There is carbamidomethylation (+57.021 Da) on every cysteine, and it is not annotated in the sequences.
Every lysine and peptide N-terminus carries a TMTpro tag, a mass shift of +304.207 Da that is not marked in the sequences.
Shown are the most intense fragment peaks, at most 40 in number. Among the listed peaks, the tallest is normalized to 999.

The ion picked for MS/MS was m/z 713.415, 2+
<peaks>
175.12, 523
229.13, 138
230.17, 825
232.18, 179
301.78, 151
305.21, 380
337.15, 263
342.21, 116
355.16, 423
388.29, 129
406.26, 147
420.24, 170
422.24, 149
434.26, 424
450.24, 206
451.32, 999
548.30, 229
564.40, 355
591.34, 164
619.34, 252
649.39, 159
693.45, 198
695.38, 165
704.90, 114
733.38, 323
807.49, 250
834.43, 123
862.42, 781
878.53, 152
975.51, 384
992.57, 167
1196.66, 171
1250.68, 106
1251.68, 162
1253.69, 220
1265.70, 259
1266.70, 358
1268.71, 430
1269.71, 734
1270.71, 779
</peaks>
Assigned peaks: 451.32 -> y1; 564.40 -> y2; 693.45 -> y3; 807.49 -> y4; 878.53 -> y5; 992.57 -> y6; 434.26 -> b1; 548.30 -> b2; 619.34 -> b3; 733.38 -> b4; 862.42 -> b5; 975.51 -> b6; 406.26 -> a1; 591.34 -> a3; 834.43 -> a5; 704.90 -> prec-17^2+; 305.21 -> intact tag
Plausible peptides: {"ENANEIK": "confident"}
Matched intensity: 44%
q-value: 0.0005
Neutral mass: 1424.815 Da
Order taken from the database: none

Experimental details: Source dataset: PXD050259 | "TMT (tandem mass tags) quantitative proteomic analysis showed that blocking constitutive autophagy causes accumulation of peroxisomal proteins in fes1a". Sample organism: Arabidopsis thaliana. Sample conditions: material: seedlings; medium: MS solid medium. enzyme=trypsin. Setup: Q Exactive HF, HCD.